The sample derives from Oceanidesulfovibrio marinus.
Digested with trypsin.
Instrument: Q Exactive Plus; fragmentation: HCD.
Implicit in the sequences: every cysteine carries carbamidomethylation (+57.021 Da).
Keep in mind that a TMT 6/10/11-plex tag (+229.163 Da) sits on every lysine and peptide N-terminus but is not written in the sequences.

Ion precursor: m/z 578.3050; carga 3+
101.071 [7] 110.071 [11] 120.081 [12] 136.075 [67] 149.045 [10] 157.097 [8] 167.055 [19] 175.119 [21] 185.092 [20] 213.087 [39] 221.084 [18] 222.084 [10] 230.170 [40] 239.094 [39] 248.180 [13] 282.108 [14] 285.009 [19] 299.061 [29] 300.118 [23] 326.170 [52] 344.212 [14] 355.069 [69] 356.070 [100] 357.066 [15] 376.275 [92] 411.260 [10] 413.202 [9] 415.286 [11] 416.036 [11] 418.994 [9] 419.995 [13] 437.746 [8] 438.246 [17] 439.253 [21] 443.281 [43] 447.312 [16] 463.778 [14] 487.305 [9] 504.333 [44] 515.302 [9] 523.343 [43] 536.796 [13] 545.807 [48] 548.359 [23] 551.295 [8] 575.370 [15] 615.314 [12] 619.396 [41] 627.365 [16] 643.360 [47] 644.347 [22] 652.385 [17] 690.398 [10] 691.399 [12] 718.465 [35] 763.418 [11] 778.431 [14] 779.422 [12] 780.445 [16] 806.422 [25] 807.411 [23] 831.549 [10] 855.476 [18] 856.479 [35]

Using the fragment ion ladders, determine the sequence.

Precursor (3+) at m/z 578.3050: neutral mass 1731.893 Da.

The y series is read from the C-terminus and starts from water plus a proton (19.018):
y1 376.275: +357.257 = K(+229.16)
y2 523.343: +147.068 = F
y3 652.385: +129.042 = E
y4 780.445: +128.060 = Q
Subtract the last y ion from the whole peptide (MH+): 952.46 = a gap that this step does not resolve

b series, reading in from the N-terminus, initial value a proton (1.007):
b ion 515.302: +514.295 = a gap consistent with E + R, or V + W, after taking off the terminal +229.16
b ion 643.360: +128.058 = Q
b ion 806.422: +163.062 = Y

Given the precursor mass, the b ion at 806.422 and the y ion at 780.445 break bonds that are 147.04 apart: M(+15.99)

That gives <514.295>QYM[Oxidation]QEFK; these steps do not settle the rest.

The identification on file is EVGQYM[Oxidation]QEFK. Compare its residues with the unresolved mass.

514.295: [TMT6plex]-EVG, 514.295 by calculation
Total: 1731.891 Da calculated, 1731.893 Da from the precursor.

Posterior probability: 99%
Annotation: imm. Q 101.07, imm. F 120.08, imm. Y 136.08, tag ion 230.17, y1 376.28, a3 487.31, b3 515.30, y2 523.34, b4 643.36, y3 652.39, y4-NH3 763.42, a5 778.43, y4 780.45, b5 806.42